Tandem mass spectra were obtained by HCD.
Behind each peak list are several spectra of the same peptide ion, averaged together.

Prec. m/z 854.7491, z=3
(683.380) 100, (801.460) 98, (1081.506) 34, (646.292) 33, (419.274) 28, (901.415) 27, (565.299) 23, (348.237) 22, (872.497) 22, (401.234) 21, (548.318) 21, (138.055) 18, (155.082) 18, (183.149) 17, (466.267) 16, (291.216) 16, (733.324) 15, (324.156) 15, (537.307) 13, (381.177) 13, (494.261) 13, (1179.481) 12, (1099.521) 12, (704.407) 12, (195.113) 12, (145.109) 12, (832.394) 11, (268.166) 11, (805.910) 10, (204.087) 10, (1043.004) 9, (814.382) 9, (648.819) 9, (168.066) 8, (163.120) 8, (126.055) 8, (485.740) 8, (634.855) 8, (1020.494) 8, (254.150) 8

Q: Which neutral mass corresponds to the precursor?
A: The expression (m/z − 1.00728) × 3 evaluates to 2561.225 Da.

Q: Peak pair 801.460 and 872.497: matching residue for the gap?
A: That is a gap of 71.037, so it matches alanine (A) (residue mass 71.037).

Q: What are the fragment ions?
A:
m/z 145.109: intact tag
m/z 155.082: int(PG)
m/z 195.113: int(PP)
m/z 254.150: int(PGV)
m/z 291.216: y1
m/z 324.156: int(PPE)
m/z 348.237: y2
m/z 381.177: int(PPEG)
m/z 401.234: y7²⁺
m/z 419.274: y3
m/z 494.261: int(PPEGL)
m/z 548.318: y4
m/z 565.299: int(PPEGLA)
m/z 634.855: y12²⁺
m/z 646.292: b6
m/z 683.380: y13²⁺
m/z 704.407: y6
m/z 733.324: b7
m/z 801.460: y7
m/z 814.382: b8-H2O
m/z 832.394: b8
m/z 872.497: y8
m/z 901.415: b9-H3PO4
m/z 1099.521: b11-H3PO4
m/z 1179.481: b11-H2O

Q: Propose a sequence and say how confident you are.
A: (+144.10)-SQGGGDSVS(+79.97)PTPPEGLAPGVEAGK(+144.10), fairly confident, 95%